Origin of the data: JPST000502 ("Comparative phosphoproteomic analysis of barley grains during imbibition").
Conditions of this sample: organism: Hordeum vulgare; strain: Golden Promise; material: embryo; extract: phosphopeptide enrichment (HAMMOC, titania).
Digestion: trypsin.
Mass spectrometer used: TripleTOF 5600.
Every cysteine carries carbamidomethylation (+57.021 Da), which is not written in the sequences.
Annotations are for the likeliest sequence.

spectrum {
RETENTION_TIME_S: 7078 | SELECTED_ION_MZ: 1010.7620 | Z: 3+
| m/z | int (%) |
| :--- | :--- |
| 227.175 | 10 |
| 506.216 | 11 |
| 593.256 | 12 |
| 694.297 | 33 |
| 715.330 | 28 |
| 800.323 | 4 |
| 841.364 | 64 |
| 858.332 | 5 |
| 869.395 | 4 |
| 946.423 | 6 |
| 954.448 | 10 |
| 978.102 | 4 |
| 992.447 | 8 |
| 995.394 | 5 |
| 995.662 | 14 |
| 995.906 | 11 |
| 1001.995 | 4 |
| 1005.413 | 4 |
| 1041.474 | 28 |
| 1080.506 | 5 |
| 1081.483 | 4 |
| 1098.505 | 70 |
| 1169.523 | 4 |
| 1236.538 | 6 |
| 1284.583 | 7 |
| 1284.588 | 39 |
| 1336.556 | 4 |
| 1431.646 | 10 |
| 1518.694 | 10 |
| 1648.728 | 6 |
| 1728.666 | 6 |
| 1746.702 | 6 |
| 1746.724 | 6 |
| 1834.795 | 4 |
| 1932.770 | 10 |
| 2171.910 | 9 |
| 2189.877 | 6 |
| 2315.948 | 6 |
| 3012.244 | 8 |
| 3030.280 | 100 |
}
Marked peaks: 506.22 = y(4); 593.26 = y(5) +S; 694.30 = y(6) +T; 841.36 = y(7) +F; 954.45 = y(8) +I; 1041.47 = y(9) +S; 1098.51 = y(10) +G; 1284.58 = y(11) +W; 1431.65 = y(12) +F; 1518.69 = y(13) +S; 2315.95 = y(22); 1236.54 = y(23)^2 +R; 1336.56 = y(25)^2 +AE; 715.33 = b(7); 869.40 = b(9) +PG; 800.32 = b(17)^2; 1746.70 = b(18) +F; 1932.77 = b(19) +W; 995.39 = b(20)^2 +G; 2189.88 = b(22) +SI; 1080.51 = y(10)-H2O; 1081.48 = y(10)-NH3; 1746.72 = y(16)-NH3; 1169.52 = b(13)-H3PO4; 1648.73 = b(18)-H3PO4; 1728.67 = b(18)-H2O; 1834.80 = b(19)-H3PO4; 946.42 = b(20)-H3PO4^2; 2171.91 = b(22)-H2O; 978.10 = precursor-H3PO4^3
Interpretation: SAAEAERPGS[Phospho]SGSGSTSFWGSIFTSSEDR
Chance of being right: 0.35
Other candidates: SAAEAERPGSS[Phospho]GSGSTSFWGSIFTSSEDR (prob. 0.25); SAAEAERPGSSGS[Phospho]GSTSFWGSIFTSSEDR (prob. 0.20); SAAEAERPGSSGSGS[Phospho]TSFWGSIFTSSEDR (prob. 0.10)
The peaks do not settle the modification site.